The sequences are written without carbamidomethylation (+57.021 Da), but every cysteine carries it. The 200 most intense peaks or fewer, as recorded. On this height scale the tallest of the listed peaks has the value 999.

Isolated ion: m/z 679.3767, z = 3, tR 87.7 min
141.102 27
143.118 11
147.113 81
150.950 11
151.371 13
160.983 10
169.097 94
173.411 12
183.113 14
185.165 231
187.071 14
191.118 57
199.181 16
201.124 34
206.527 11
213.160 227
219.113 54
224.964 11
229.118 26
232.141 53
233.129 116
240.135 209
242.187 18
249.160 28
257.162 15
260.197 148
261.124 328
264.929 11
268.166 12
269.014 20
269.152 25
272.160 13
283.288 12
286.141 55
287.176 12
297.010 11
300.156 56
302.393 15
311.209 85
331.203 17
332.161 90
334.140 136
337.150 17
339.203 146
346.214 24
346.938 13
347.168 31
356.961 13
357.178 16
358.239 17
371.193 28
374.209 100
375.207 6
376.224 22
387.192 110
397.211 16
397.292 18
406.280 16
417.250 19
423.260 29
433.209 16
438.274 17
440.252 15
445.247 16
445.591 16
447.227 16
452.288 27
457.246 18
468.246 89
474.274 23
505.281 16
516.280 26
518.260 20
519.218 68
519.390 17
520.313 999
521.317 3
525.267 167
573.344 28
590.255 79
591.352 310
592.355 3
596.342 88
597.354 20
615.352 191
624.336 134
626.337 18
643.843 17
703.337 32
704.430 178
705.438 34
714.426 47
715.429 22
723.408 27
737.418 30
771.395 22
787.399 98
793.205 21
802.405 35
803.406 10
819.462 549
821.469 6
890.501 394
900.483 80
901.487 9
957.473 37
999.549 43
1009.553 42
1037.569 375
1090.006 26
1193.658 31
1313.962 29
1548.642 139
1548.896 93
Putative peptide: VLYPAAVEGVFADLAPYIK (confidence 99%)
Modifications: none
Formula: C99H150N20O26
Calculated monoisotopic mass: 2035.1030 Da
Mass error: +2.6 ppm
Matched intensity: 75%
From protein: ABC transporter, solute-binding protein (FUT82_03370, A0A0B7GUR3)
Residues: 121-139
Neutral mass: 2035.108 Da
Residues whose order the peaks leave open: V1-L2, P4-A6
Peak annotations:
141.10  int(PA-28)
147.11  y1
169.10  int(PA)
185.17  a2
187.07  int(EG)
191.12  int(FA-28)
201.12  int(VE-28)
213.16  b2
219.11  int(FA)
229.12  int(VE)
233.13  int(YP-28)
240.14  int(PAA)
242.19  y2-18
260.20  y2
261.12  int(YP)
286.14  int(VEG)
300.16  int(AVE)
332.16  int(YPA)
334.14  int(FAD)
339.20  int(PAAV)
357.18  int(AVEG)
371.19  int(AAVE)
374.21  int(LYP)
376.22  b3
397.21  int(DLAP)
423.26  y3
433.21  int(EGVF)
445.25  int(LYPA)
447.23  int(FADL)
468.25  int(PAAVE)
520.31  y4
521.32  y4 M+1
525.27  int(PAAVEG)
591.35  y5
592.36  y5 M+1
615.35  b6
704.43  y6
705.44  y6 M+1
714.43  b7
715.43  b7 M+1
819.46  y7
890.50  y8
900.48  b9
901.49  b9 M+1
999.55  b10
1037.57  y9
1193.66  y11

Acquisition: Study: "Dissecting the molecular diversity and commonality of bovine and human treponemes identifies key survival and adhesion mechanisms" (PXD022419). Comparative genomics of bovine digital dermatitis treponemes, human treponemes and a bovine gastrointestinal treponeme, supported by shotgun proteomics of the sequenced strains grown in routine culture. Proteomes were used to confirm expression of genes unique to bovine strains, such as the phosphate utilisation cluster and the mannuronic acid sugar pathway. Conditions of this sample: organism: Treponema phagedenis; material: cell pellet. Protease: trypsin. What were the spectra measured on? Q Exactive.